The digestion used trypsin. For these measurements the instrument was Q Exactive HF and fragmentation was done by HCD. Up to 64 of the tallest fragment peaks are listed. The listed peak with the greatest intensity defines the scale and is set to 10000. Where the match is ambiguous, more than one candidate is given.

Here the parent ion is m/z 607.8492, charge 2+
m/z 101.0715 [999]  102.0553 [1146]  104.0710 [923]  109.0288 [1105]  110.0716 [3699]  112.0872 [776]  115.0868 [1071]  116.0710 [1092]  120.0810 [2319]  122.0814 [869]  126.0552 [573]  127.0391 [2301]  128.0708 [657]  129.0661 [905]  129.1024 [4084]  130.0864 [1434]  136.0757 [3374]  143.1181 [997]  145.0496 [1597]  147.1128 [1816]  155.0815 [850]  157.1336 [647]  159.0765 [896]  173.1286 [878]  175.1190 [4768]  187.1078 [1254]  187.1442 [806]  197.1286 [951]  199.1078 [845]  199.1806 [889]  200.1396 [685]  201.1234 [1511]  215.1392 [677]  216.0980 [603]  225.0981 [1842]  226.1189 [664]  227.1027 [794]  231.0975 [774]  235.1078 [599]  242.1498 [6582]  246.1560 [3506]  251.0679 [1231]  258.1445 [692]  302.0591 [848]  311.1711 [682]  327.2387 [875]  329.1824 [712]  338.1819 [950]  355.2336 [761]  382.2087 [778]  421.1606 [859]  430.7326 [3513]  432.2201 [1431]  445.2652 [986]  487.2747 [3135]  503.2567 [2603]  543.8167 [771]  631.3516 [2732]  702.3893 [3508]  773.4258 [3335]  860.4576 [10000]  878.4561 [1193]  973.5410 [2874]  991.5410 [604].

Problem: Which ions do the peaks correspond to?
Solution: a2 (101.0715), imm. E (102.0553), imm. R-17 (112.0872), b2 (129.0661), int. SA (159.0765), int. IS-28 (173.1286), y1 (175.1190), int. AK (200.1396), int. IS (201.1234), b3 (242.1498), y2 (246.1560), a4 (327.2387), b4 (355.2336), y9(2+) (430.7326), y4 (432.2201), y10(2+) (487.2747), y5 (503.2567), y11(2+) (543.8167), y6 (631.3516), y7 (702.3893), y8 (773.4258), y9 (860.4576), y10 (973.5410)

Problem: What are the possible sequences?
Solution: AGIISAAKAGEAR 0.99

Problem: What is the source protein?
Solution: Elongation factor 2 (EFT1, P32324, Saccharomyces cerevisiae), residues 43 to 55.

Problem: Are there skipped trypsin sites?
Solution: Count: 1. Location: after K8.

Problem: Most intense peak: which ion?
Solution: The identity of the m/z 860.4576 peak is y9: the last 9 residues (SAAKAGEAR), charge 1+.

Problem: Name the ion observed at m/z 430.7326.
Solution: The peak at m/z 430.7326 belongs to y9(2+), i.e. the last 9 residues (SAAKAGEAR), charge 2+.